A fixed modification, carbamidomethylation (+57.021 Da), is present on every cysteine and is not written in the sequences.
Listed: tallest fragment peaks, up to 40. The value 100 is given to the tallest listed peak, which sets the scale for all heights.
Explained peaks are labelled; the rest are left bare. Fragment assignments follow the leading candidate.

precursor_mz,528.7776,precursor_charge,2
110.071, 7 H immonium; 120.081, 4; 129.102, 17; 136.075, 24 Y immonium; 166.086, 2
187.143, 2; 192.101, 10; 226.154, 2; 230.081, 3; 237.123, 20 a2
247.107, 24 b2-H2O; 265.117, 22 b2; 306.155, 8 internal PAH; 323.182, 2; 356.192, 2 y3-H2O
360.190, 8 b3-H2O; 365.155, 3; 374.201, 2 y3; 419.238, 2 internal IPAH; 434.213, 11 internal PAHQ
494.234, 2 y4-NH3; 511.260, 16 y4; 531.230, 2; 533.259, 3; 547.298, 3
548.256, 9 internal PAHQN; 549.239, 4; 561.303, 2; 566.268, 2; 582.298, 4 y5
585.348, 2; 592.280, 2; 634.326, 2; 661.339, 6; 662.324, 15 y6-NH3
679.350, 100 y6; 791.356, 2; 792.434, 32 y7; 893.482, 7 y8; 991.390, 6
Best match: YTIPAHQNL, probability 99%
PTMs: none
Molecular formula: C48H73N13O14
Theoretical neutral mass: 1055.5400 Da
Precursor mass error: +0.6 ppm
Cleavages seen: 6 of 8
Order not fixed by the main ion series: Q7-L9

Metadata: Experimental condition: organism: Homo sapiens infected with Mycobacterium bovis BCG; strain: THP-1; material: macrophage-like cells (PMA-differentiated); treatment: infection with BCG-GFP; extract: HLA class I-bound peptides (W6/32 immunoprecipitation); fraction: pooled even HPLC fractions. Keep in mind that nobody digested this sample with a protease before measuring it. The peptides were measured on Orbitrap Fusion Lumos.